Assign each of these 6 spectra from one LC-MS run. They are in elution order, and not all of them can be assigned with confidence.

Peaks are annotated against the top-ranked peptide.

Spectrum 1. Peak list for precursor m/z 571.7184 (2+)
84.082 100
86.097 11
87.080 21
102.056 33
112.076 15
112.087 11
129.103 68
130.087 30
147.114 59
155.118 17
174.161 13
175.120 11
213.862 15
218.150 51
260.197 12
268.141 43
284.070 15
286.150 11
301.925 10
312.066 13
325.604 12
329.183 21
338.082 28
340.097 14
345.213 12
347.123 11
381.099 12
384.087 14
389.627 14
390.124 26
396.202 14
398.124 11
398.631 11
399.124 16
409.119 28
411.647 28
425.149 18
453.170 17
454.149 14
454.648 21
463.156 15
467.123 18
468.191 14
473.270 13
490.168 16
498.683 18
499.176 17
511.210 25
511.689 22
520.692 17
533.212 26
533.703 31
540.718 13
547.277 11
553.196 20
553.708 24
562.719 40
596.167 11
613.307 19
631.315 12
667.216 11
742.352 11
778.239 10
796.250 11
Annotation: 147.114 = y1+ | 218.150 = y2+ | 547.277 = y5+ | 286.150 = b2+ | 596.167 = b4+ | 667.216 = b5+ | 796.250 = b6+ | 398.631 = b6++ | 463.156 = b7++ | 129.103 = y1-H2O+ | 130.087 = y1-NH3+ | 329.183 = y3-H2O+ | 498.683 = y8-NH3++ | 268.141 = b2-H2O+ | 396.202 = b3-H2O+ | 778.239 = b6-H2O+ | 389.627 = b6-H2O++ | 454.149 = b7-H2O++ | 102.056 = a1+ | 562.719 = p-H2O++ | 467.123 = internal RQE(+52.91) | 84.082 = immonium K-NH3 | 112.087 = immonium R-NH3
Proposed sequence: ERQEAEEAK with an iron(III) ion in place of three protons (+52.911 Da) (unlocalised) (prob. 90%)

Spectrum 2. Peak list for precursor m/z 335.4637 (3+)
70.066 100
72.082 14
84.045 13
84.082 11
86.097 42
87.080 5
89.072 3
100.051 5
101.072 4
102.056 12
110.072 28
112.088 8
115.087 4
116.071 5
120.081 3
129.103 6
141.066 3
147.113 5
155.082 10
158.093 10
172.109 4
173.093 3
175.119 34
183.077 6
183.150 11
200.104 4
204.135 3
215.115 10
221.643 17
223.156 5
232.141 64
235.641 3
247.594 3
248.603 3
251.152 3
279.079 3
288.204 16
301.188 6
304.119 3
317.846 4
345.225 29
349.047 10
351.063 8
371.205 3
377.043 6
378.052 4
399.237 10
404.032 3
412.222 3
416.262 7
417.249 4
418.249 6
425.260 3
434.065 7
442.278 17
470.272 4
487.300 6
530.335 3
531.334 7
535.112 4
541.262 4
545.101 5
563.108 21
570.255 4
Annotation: 175.119 = y1+ | 232.141 = y2+ | 345.225 = y3+ | 442.278 = y4+ | 221.643 = y4++ | 377.043 = b3+ | 434.065 = b4+ | 563.108 = b5+ | 158.093 = y1-NH3+ | 215.115 = y2-NH3+ | 545.101 = b5-H2O+ | 349.047 = a3+ | 535.112 = a5+ | 70.066 = immonium P | 84.045 = immonium E-H2O | 86.097 = immonium L/I | 102.056 = immonium E | 110.072 = immonium H | 112.088 = immonium R-NH3
Proposed sequence: ADHGEPIGR plus an iron(III) ion in place of three protons (+52.911 Da), site not determined (prob. 90%)

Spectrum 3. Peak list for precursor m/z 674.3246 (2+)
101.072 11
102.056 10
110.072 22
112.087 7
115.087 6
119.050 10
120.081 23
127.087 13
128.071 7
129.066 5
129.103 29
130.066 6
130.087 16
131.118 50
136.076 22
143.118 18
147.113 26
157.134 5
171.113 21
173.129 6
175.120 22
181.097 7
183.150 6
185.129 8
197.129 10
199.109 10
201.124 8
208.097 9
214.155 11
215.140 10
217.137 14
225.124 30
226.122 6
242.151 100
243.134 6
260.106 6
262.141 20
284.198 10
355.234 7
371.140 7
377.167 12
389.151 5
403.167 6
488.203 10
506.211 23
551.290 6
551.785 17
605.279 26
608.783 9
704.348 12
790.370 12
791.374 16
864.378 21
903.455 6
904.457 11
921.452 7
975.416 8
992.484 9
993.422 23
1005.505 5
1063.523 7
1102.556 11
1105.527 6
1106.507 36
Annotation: 147.113 = y1+ | 262.141 = y2+ | 377.167 = y3+ | 506.211 = y4+ | 605.279 = y5+ | 704.348 = y6+ | 864.378 = y7+ | 993.422 = y8+ | 1106.507 = y9+ | 242.151 = b2+ | 355.234 = b3+ | 129.103 = y1-H2O+ | 130.087 = y1-NH3+ | 488.203 = y4-H2O+ | 975.416 = y8-H2O+ | 608.783 = y10-H2O++ | 225.124 = b2-NH3+ | 214.155 = a2+ | 215.140 = internal IQ(+0.98)-CO | 243.134 = internal IQ(+0.98) | 260.106 = internal C(+57.02)V | 389.151 = internal Q(+0.98)C(+57.02)V | 403.167 = internal IQ(+0.98)C(+57.02) | 101.072 = immonium Q | 102.056 = immonium E
Proposed sequence: LQIQ(+0.98)C(+57.02)VVEDDK (prob. 99%)

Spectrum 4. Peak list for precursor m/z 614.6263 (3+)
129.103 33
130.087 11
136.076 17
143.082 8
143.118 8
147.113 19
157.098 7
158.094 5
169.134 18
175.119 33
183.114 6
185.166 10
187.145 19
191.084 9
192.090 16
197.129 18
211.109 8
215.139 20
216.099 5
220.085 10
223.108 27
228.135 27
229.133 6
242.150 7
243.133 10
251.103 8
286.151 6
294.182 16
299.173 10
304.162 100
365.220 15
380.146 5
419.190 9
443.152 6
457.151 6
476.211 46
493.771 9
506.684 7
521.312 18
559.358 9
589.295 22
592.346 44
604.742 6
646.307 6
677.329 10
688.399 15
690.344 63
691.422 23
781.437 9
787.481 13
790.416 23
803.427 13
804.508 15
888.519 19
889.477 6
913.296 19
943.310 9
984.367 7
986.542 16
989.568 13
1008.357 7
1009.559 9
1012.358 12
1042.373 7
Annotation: 147.113 = y1+ | 294.182 = y2+ | 365.220 = y3+ | 183.114 = y3++ | 521.312 = y5+ | 592.346 = y6+ | 691.422 = y7+ | 804.508 = y8+ | 228.135 = b2+ | 129.103 = y1-H2O+ | 130.087 = y1-NH3+ | 787.481 = y8-NH3+ | 211.109 = b2-NH3+ | 242.150 = internal GAL | 299.173 = internal GGAL
Proposed sequence: VQGGALEDSQLVAGVAFK, carrying an iron(III) ion in place of three protons (+52.911 Da) at an undetermined site (prob. 40%)

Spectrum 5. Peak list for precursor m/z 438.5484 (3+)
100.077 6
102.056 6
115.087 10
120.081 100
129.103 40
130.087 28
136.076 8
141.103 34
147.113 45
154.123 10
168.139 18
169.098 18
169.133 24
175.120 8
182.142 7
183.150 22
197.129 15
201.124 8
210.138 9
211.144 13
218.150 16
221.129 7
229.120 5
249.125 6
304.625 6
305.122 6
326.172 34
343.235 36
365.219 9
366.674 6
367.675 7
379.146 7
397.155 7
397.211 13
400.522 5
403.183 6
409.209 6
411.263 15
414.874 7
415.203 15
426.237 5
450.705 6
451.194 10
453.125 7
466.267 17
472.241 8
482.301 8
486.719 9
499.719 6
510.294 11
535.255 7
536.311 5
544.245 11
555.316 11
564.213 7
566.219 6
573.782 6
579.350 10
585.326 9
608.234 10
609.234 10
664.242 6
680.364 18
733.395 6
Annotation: 147.113 = y1+ | 343.235 = y3+ | 608.234 = y5+ | 414.874 = y11+++ | 169.098 = b2+ | 397.211 = b4+ | 510.294 = b5+ | 129.103 = y1-H2O+ | 130.087 = y1-NH3+ | 450.705 = y8-NH3++ | 141.103 = a2+ | 482.301 = a5+ | 326.172 = internal PLD | 536.311 = internal PLDIP
Proposed sequence: APLDIPVPDPVK and an iron(III) ion in place of three protons (+52.911 Da), position not fixed by the fragments (prob. 90%)

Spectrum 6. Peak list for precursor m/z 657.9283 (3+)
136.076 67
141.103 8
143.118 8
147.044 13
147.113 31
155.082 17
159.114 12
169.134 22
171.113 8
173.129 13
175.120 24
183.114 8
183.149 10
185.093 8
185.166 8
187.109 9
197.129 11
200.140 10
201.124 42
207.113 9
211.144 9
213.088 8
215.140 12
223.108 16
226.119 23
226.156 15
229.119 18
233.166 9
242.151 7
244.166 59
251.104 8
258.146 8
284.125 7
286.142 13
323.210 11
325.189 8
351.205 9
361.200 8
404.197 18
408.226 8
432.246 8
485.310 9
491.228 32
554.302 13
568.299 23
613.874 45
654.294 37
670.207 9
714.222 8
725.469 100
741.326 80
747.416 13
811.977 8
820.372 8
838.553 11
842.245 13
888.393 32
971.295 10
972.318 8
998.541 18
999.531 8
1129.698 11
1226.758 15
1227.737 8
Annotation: 147.113 = y1+ | 244.166 = y2+ | 404.197 = y3+ | 491.228 = y4+ | 654.294 = y5+ | 741.326 = y6+ | 888.393 = y7+ | 842.245 = b7+ | 971.295 = b8+ | 226.156 = y2-H2O+ | 325.189 = internal PQV | 136.076 = immonium Y
Proposed sequence: GDPQVYEELFSYSC(+57.02)PK, carrying an iron(III) ion in place of three protons (+52.911 Da) at an undetermined site (prob. 90%)

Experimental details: The sample analysed here came from Homo sapiens. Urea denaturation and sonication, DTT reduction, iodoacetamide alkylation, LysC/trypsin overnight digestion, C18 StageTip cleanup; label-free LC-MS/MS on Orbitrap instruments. Sample details: time: 7 h; method: label-free. Proteins were cut into peptides with trypsin. Fragmented by HCD.